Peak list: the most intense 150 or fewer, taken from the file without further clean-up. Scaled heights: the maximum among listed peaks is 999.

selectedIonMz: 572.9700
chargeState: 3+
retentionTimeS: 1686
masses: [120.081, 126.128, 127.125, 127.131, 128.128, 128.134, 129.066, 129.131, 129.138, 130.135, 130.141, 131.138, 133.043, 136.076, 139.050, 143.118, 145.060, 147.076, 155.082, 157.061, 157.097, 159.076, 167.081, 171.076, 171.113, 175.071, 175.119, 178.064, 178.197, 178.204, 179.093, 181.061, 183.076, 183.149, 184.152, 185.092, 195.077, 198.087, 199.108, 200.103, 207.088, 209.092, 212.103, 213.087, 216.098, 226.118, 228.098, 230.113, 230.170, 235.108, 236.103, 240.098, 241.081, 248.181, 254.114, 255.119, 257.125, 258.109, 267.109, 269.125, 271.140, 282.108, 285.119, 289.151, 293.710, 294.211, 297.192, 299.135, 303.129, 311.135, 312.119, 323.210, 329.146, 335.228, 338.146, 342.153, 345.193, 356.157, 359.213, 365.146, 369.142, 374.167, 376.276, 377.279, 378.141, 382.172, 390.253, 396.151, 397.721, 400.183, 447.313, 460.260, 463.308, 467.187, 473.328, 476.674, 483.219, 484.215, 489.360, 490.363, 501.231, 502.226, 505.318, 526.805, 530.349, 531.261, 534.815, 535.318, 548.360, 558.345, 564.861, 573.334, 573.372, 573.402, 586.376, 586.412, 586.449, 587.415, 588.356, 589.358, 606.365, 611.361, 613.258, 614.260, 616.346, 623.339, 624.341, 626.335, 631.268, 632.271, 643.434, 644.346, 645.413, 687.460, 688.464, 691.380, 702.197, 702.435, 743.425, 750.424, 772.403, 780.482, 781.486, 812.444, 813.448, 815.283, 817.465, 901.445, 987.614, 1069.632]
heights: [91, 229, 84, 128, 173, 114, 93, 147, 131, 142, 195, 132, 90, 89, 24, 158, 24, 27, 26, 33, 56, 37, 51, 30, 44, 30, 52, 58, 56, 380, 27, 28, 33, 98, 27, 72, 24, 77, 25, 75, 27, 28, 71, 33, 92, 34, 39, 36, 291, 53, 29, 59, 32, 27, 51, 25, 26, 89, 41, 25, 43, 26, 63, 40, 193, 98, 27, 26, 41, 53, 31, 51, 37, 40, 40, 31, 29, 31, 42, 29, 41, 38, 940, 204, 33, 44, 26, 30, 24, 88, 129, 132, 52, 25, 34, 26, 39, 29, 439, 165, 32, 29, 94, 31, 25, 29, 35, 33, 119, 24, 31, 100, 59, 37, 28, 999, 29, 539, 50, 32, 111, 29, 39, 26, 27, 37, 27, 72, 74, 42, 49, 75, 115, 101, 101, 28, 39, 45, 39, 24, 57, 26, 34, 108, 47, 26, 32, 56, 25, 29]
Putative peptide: AGSSAQEPSSQTPLK[+229.1629] 0.99
Modifications: a TMT 6/10/11-plex tag on K15; Elemental formula: C69[13C]4H122N19[15N]O27; Theoretical neutral mass: 1715.8893 Da; Mass error: -0.6 ppm; Intensity explained: 53%; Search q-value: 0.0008; Precursor neutral mass: 1715.888 Da; Order not fixed by the main ion series: A1-S3, P8-Q11
Fragment ions:
- 126.13: tag reporter
- 127.13: tag reporter
- 127.13: tag reporter
- 128.13: tag reporter
- 128.13: tag reporter
- 129.13: tag reporter
- 129.14: tag reporter
- 130.14: tag reporter
- 130.14: tag reporter
- 131.14: tag reporter
- 198.09: b3-H2O
- 216.10: b3
- 230.17: whole tag
- 285.12: b4-H2O
- 293.71: y3^2+
- 294.21: y3^2+ M+1
- 303.13: b4
- 311.14: internal-AQE-H2O
- 329.15: internal-AQE
- 335.23: y4-H2O^2+
- 356.16: b5-H2O
- 374.17: b5
- 376.28: y1
- 377.28: y1 M+1
- 400.18: internal-PSSQ
- 484.22: b6-H2O
- 489.36: y2
- 490.36: y2 M+1
- 501.23: internal-PSSQT
- 502.23: b6
- 534.82: y8-H2O^2+
- 535.32: y8-H2O^2+ M+1
- 586.41: y3
- 587.42: y3 M+1
- 613.26: b7-H2O
- 614.26: b7-H2O M+1
- 631.27: b7
- 632.27: b7 M+1
- 687.46: y4

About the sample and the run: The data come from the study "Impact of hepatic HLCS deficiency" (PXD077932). Organism: Mus musculus. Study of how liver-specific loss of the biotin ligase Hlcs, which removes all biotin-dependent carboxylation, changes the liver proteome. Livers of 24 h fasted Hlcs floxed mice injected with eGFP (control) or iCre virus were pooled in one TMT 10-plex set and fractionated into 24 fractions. Experimental condition: run type: fraction series; material: liver; genotype: Hlcs floxed; time: 24 h fasted; tmt mix: eGFP-injected control and iCre-injected Hlcs liver knockout; fraction: 8. Digestion: trypsin. Precursors were fragmented using HCD; instrument: Orbitrap Fusion Lumos.